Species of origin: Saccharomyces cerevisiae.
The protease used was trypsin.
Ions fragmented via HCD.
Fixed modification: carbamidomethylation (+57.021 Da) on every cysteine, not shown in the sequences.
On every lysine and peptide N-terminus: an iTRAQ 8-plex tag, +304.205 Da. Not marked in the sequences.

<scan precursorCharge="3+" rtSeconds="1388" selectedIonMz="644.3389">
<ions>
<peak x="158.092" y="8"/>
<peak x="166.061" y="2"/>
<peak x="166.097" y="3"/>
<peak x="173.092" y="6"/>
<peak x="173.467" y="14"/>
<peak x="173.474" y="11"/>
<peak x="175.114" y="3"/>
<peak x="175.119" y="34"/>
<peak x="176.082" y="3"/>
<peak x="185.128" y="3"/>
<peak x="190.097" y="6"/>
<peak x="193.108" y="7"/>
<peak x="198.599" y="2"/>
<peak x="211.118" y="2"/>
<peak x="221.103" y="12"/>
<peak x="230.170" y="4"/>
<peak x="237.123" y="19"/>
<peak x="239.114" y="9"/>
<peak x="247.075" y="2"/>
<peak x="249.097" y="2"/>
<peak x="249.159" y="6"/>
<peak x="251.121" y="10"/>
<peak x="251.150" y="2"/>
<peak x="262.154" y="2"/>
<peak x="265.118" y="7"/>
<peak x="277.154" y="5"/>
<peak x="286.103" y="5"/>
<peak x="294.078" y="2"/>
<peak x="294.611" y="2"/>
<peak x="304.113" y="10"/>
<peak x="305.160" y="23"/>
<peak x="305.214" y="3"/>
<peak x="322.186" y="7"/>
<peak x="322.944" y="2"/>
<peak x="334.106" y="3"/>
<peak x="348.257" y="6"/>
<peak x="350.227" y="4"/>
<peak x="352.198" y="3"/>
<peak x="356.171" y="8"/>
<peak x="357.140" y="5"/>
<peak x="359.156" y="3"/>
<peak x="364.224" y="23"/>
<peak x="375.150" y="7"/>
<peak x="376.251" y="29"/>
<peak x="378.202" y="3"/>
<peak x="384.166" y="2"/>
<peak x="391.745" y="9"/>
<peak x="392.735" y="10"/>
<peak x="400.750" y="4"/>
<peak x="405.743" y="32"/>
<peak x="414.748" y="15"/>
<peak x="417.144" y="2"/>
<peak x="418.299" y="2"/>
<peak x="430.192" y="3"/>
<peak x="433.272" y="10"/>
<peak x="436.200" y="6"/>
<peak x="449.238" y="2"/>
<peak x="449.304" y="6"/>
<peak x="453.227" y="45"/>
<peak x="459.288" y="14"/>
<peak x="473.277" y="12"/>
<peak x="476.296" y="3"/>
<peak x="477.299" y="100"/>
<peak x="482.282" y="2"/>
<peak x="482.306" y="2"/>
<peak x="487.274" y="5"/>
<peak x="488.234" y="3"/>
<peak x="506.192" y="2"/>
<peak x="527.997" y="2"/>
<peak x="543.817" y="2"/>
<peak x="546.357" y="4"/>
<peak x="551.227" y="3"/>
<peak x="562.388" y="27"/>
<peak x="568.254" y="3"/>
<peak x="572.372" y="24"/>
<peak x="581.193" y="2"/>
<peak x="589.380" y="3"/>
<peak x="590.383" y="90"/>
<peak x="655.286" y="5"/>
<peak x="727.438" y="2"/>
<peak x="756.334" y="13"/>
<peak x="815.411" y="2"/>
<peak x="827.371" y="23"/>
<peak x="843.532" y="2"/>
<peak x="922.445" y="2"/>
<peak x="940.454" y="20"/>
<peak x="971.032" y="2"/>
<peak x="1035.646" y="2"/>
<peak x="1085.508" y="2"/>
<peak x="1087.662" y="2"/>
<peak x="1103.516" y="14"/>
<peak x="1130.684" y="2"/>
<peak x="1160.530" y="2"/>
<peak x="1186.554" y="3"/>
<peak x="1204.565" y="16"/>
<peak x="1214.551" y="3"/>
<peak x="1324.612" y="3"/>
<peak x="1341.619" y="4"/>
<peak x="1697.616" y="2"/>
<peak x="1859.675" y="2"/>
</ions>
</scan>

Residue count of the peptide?
Number of residues: 14.

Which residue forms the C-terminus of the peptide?
Residue: arginine (R).

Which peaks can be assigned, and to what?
{"y1-NH3": 158.09, "internal-AT": 173.09, "y1": 175.12, "internal-LA": 185.13, "internal-HT-CO": 211.12, "internal-HT-H2O": 221.10, "internal-TY-CO": 237.12, "internal-HT": 239.11, "internal-DM": 247.08, "internal-YL-CO": 249.16, "internal-IH": 251.15, "internal-TY": 265.12, "internal-YL": 277.15, "internal-TSD-H2O": 286.10, "internal-TSD": 304.11, "y2-NH3": 305.16, "tag ion": 305.21, "y2": 322.19, "internal-SDM": 334.11, "a1": 348.26, "internal-TIH": 352.20, "b4^2": 364.22, "internal-ATSD": 375.15, "b1": 376.25, "internal-TYL": 378.20, "b5-H2O^2": 405.74, "b5^2": 414.75, "y3-NH3": 436.20, "internal-TYLA": 449.24, "a2": 449.30, "y3": 453.23, "b2-H2O": 459.29, "b2": 477.30, "b6-H2O^2": 487.27, "b7-H2O^2": 543.82, "y4-NH3": 551.23, "a3": 562.39, "y4": 568.25, "b3-H2O": 572.37, "b3": 590.38, "y5": 655.29, "b4": 727.44, "y6": 756.33, "y7": 827.37, "y8-H2O": 922.45, "y8": 940.45, "y9-H2O": 1085.51, "y9": 1103.52, "y10-H2O": 1186.55, "y10": 1204.57, "y11": 1341.62}

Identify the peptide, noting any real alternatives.
ATIHTYLATSDMFR
Probability correct: 0.99
Runners-up: none